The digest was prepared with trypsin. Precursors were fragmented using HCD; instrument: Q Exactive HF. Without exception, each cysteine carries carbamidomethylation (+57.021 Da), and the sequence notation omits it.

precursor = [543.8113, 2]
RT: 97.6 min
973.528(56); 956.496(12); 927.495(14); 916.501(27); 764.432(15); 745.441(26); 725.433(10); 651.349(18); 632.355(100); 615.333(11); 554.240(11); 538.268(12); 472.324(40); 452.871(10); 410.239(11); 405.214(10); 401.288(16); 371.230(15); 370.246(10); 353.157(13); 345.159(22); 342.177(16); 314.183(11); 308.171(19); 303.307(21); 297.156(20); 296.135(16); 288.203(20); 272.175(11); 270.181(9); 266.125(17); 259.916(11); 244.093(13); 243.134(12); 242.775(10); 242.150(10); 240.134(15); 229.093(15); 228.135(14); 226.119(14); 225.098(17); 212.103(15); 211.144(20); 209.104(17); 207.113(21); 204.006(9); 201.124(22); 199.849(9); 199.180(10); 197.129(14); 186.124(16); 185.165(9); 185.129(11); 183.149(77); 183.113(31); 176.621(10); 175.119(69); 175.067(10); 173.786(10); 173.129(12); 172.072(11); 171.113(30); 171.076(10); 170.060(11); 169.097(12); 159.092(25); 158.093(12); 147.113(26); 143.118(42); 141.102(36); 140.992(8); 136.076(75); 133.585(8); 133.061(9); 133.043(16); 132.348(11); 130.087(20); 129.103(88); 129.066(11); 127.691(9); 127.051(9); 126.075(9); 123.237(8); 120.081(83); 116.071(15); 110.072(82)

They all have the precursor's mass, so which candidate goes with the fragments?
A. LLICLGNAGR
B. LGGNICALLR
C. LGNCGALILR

LGGNICALLR, labeled B.

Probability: 99%
Matched peaks: [(133.043, "immonium C(cam)"), (143.118, "a2"), (158.093, "y1-NH3"), (171.113, "b2"), (175.119, "y1"), (228.135, "b3"), (229.093, "GGN internal"), (288.203, "y2"), (308.171, "y5-NH3²⁺"), (314.183, "a4"), (342.177, "b4"), (345.159, "ICA internal"), (401.288, "y3"), (472.324, "y4"), (615.333, "y5-NH3"), (632.355, "y5"), (745.441, "y6"), (916.501, "y8"), (956.496, "y9-NH3"), (973.528, "y9")]